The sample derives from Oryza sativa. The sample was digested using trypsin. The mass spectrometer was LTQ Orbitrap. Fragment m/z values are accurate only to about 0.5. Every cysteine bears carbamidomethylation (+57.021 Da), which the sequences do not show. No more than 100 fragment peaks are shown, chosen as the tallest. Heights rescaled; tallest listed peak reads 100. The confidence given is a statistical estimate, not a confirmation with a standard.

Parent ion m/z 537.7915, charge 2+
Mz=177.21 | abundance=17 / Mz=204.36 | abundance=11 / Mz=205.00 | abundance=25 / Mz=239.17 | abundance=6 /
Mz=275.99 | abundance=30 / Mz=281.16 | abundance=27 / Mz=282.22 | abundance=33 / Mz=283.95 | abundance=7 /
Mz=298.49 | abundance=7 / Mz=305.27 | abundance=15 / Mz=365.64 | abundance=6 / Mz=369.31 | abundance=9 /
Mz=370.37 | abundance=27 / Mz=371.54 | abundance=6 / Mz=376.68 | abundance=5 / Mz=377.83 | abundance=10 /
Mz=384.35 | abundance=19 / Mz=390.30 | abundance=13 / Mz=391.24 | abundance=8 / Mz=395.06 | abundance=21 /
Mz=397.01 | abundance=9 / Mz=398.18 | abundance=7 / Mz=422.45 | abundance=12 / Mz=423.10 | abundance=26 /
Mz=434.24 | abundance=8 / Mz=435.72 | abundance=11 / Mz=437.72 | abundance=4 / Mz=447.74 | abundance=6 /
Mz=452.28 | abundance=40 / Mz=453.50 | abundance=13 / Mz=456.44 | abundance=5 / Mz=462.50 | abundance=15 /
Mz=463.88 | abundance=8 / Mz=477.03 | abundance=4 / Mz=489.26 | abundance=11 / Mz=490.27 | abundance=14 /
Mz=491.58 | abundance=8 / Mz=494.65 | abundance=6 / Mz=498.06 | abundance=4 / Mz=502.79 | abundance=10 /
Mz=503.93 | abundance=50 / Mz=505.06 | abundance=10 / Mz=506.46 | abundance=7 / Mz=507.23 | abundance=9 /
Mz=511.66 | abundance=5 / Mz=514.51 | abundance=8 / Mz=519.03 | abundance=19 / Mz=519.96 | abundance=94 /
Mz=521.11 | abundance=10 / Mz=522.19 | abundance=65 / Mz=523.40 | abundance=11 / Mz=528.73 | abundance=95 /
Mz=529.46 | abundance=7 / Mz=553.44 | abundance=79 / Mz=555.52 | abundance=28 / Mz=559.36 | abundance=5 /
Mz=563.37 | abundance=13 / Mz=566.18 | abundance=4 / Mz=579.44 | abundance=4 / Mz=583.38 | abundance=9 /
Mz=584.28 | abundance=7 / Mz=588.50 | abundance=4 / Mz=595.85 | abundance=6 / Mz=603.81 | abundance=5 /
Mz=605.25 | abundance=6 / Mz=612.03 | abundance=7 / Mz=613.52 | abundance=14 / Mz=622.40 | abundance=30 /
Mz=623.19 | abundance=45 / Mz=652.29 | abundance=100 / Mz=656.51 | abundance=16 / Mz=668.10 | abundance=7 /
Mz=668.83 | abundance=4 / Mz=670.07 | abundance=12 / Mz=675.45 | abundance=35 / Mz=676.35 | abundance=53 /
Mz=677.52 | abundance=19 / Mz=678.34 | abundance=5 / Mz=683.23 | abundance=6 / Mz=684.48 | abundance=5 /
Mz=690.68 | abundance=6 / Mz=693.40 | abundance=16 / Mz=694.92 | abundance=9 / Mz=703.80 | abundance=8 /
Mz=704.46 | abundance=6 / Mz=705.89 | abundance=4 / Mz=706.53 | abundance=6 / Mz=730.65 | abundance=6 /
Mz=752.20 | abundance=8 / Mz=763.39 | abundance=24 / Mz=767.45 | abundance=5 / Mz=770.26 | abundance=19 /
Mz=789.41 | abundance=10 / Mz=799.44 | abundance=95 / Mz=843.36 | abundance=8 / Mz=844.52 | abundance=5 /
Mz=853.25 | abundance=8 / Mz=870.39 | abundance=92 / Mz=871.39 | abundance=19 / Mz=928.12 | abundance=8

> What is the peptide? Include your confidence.
GFAFVTFTGK, probability 99%

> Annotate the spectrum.
205.00 b2
275.99 b3
395.06 a4
423.10 b4
435.72 y8++
452.28 y4
522.19 b5
528.73 p-H2O++
605.25 b6-H2O
623.19 b6
652.29 y6
770.26 b7
799.44 y7
843.36 a8
870.39 y8

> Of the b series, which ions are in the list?
b2, b3, b4, b5, b6 and b7.

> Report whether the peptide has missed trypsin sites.
No missed sites.